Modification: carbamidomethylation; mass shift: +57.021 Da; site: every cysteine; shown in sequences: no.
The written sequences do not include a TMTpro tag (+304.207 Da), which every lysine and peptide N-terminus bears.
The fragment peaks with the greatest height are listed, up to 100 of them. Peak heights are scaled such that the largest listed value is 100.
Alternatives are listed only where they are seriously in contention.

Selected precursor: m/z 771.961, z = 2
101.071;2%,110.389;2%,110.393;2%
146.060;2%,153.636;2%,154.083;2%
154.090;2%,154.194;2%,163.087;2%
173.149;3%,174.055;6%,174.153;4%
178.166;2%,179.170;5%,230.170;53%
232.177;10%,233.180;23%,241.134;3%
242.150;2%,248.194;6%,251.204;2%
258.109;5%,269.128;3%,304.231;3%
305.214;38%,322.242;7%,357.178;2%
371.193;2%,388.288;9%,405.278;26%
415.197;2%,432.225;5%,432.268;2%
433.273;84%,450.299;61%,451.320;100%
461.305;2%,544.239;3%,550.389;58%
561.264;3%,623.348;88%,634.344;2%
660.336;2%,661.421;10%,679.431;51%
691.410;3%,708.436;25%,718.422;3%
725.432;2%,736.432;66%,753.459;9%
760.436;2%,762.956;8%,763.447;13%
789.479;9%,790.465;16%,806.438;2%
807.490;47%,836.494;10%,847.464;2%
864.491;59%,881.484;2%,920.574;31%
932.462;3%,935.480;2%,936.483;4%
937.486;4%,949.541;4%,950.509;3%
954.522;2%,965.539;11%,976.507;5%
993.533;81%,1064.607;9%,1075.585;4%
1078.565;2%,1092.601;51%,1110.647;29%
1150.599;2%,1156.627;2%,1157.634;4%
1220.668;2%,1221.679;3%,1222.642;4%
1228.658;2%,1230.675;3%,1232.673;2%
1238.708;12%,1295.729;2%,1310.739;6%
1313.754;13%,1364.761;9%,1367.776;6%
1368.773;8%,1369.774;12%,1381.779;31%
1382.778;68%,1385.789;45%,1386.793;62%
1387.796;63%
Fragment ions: y(1) +K at 451.32, y(2) +V at 550.39, y(3) +E at 679.43, y(4) +Q at 807.49, y(5) +L at 920.57, y(6) +W(+3.99) at 1110.65, b(1) +Q at 433.27, b(2) +W(+3.99) at 623.35, b(3) +L at 736.43, b(4) +Q at 864.49, b(5) +E at 993.53, b(6) +V at 1092.60, y(3)-H2O at 661.42, y(4)-H2O at 789.48, y(4)-NH3 at 790.47, b(3)-H2O at 718.42, b(4)-NH3 at 847.46, b(5)-NH3 at 976.51, b(6)-NH3 at 1075.59, a(1) at 405.28, a(3) at 708.44, a(4) at 836.49, a(5) at 965.54, a(6) at 1064.61, prec-H2O^2 at 762.96, prec-NH3^2 at 763.45, internal LQ at 242.15, internal QE at 258.11, internal QEV at 357.18, internal LQE at 371.19, internal W(+3.99)LQ at 432.23, internal W(+3.99)LQE at 561.26, imm(Q) at 101.07, intact tag at 305.21
Rank 1: QW(+3.99)LQEVK - probable
PTMs: oxidation to kynurenine on W2
Elemental formula: C58[13C]14H117N13[15N]4O19
Theoretical neutral mass: 1541.9063 Da
Intensity explained: 60%
Bonds covered: 6 of 6
Species: Homo sapiens

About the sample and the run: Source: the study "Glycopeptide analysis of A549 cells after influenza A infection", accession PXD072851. Host proteins cross-linked to influenza A haemagglutinin were knocked down by siRNA in A549 cells, and the effect on the host proteome and on haemagglutinin glycosylation after infection was measured. Full proteome and glycopeptide-enriched samples were TMT-labelled, pooled and pre-fractionated before LC-MS/MS; these runs are full-proteome fractions of one TMT set. The sample: organism: Homo sapiens; influenza A virus; strain: A549; material: cells; fraction: F14. Proteins were cut into peptides with trypsin. Fragmentation by HCD.